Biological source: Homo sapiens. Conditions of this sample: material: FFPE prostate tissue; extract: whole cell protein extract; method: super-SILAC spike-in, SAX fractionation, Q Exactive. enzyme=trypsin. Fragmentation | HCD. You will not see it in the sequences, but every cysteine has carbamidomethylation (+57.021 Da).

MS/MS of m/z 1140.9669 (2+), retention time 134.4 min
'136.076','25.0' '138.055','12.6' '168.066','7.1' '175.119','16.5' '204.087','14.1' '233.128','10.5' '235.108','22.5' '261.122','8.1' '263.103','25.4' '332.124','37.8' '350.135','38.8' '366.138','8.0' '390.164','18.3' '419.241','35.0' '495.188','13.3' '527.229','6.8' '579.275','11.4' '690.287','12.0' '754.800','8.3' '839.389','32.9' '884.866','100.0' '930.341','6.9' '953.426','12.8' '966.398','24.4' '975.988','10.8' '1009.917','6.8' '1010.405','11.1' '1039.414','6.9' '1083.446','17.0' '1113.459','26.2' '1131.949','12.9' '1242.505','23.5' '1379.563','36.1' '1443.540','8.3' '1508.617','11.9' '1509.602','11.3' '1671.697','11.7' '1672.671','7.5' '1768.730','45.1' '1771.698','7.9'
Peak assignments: 136.076 [imm Y] | 175.119 [y1] | 233.128 [int YP-28] | 235.108 [a2] | 261.122 [int YP] | 263.103 [b2] | 332.124 [b3-18] | 350.135 [b3] | 390.164 [int PYE] | 419.241 [y3] | 495.188 [b4-18] | 527.229 [int PYEH] | 579.275 [y4] | 690.287 [y10^2] | 754.800 [y11^2] | 839.389 [y6] | 884.866 [y13^2] | 953.426 [y7] | 966.398 [y14^2] | 1009.917 [y15^2] | 1039.414 [b8] | 1083.446 [y16^2] | 1113.459 [y8] | 1131.949 [parent-18^2] | 1242.505 [y9] | 1379.563 [y10] | 1508.617 [y11] | 1768.730 [y13]
Proposed peptide: DFSYPYEHECNPYCPFR
Certainty: 99%
Mods: only the fixed ones; Formula: C103H133N25O31S2; Monoisotopic mass: 2279.9041 Da; Precursor error: +6.6 ppm; Explained intensity: 85%; Observed mass: 2279.919 Da; Order not fixed by the main ion series: P5-Y6, P12-Y13, P15-F16